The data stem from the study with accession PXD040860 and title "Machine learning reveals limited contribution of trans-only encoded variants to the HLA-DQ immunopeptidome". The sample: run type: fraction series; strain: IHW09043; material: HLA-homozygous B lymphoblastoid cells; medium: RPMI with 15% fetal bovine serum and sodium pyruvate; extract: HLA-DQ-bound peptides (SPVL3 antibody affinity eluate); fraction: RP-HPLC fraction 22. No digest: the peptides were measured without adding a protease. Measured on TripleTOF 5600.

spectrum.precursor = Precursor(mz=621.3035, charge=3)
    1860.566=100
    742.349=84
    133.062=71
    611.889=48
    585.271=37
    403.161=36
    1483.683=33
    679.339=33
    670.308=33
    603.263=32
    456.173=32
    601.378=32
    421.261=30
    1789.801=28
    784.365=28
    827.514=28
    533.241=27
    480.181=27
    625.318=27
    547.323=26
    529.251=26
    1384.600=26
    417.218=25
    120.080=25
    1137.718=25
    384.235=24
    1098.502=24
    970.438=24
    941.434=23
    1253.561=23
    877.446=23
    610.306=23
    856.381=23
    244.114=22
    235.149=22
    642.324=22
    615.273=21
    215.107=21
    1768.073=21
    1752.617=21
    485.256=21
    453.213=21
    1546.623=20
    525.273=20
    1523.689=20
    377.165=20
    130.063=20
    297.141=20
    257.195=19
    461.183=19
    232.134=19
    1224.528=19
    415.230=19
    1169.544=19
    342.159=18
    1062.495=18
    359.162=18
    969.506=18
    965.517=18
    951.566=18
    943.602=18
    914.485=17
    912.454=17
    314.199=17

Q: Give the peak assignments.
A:
* 133.062 = y1+
* 232.134 = y2+
* 670.308 = b6+
* 856.381 = b7+
* 970.438 = b9+
* 1098.502 = b10+
* 1169.544 = b11+
* 1384.600 = b13+
* 1483.683 = b14+
* 215.107 = y2-NH3+
* 1253.561 = b12-NH3+
* 120.080 = immonium F

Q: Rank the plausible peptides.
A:
#1 IPEDQSWGGQATNVFVN | probable